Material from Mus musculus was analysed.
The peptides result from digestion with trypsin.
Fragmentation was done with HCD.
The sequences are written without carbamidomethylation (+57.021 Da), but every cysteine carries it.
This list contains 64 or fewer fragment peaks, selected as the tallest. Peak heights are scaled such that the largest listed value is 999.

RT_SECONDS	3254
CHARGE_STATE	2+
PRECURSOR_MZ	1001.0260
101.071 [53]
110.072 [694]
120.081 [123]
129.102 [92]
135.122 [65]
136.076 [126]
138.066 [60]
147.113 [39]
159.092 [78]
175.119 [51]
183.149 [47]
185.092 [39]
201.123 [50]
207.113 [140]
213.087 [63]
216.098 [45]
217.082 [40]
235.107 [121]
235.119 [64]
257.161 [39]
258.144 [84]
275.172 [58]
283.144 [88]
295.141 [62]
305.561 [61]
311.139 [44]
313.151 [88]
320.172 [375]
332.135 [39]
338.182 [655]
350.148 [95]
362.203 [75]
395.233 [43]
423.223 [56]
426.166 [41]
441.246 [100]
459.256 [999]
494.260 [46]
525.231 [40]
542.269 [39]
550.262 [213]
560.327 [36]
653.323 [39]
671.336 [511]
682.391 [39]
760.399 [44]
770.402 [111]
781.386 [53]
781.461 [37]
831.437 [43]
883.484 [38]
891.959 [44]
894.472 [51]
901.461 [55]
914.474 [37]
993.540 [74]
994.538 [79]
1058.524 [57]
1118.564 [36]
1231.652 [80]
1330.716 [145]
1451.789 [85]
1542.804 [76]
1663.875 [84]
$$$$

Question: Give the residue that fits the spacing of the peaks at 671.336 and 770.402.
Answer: Gap of 99.066 observed, consistent with residue mass 99.068 for valine (V).

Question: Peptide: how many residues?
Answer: Number of residues: 18.

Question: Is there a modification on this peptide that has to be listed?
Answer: None to report.

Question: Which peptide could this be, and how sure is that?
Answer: SLHPDPIATWLVPDPSQK 99%

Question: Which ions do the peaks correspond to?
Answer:
y4 459.26
imm H 110.07
b3 338.18
y6 671.34
b3-18 320.17
b5 550.26
b12 1330.72
y7 770.40
y4-18 441.25
int. HPD 350.15
y1-18 129.10
int. PSQ 313.15
y13 1451.79
y2-17 258.14
y15 1663.88
b11 1231.65
imm W 159.09
b14 1542.80
y3 362.20
int. HP 235.12
int. PD 213.09
int. PSQ-18 295.14
y2 275.17
int. PDPI 423.22
imm Q 101.07
b2 201.12
int. PDPIA 494.26
int. SQ 216.10
b7 760.40
y16-18^2 891.96
b8 831.44
int. PDPSQ 525.23
int. PS 185.09
y6-18 653.32
y1 147.11
y2-18 257.16
int. PIATWL 682.39
y8 883.48
b9-18 914.47
b10 1118.56

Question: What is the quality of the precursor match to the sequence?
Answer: Referenced to the computed m/z of 1001.0256, the error is +0.4 ppm.

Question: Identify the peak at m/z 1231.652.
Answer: Ion: b11. m/z: 1231.652. Corresponds to the first 11 residues (SLHPDPIATWL), charge 1+.

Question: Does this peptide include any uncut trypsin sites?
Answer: No.

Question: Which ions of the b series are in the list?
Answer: b2, b3, b5, b7, b8, b10, b11, b12 and b14.